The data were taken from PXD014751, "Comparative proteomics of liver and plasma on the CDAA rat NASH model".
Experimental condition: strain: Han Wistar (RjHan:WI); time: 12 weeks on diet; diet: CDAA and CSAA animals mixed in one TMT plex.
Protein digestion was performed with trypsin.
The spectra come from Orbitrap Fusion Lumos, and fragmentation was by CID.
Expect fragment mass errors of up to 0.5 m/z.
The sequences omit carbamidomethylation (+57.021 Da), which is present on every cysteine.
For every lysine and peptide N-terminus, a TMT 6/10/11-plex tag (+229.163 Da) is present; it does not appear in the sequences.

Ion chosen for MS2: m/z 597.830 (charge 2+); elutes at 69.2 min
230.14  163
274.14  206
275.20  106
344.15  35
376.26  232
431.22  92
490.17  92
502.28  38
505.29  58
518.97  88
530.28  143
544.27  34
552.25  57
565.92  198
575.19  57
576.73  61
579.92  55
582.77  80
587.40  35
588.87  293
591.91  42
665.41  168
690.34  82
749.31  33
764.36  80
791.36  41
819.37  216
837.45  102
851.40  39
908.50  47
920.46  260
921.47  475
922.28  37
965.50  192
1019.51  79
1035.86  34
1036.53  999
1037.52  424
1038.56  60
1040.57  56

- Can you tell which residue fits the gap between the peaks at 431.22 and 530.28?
  Subtraction gives 99.06, which matches the residue mass of valine (V) (99.07).

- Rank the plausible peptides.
  GGSVCEK (confident, 99%)

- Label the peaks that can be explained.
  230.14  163 ?
274.14  206 ?
275.20  106 ?
344.15  35 b2
376.26  232 y1
431.22  92 b3
490.17  92 ?
502.28  38 a4
505.29  58 y2
518.97  88 ?
530.28  143 b4
544.27  34 ?
552.25  57 ?
565.92  198 ?
575.19  57 ?
576.73  61 ?
579.92  55 ?
582.77  80 ?
587.40  35 ?
588.87  293 precursor-H2O(2+)
591.91  42 ?
665.41  168 y3
690.34  82 b5
749.31  33 ?
764.36  80 y4
791.36  41 a6
819.37  216 b6
837.45  102 ?
851.40  39 y5
908.50  47 y6
920.46  260 ?
921.47  475 ?
922.28  37 ?
965.50  192 ?
1019.51  79 ?
1035.86  34 ?
1036.53  999 ?
1037.52  424 ?
1038.56  60 ?
1040.57  56 ?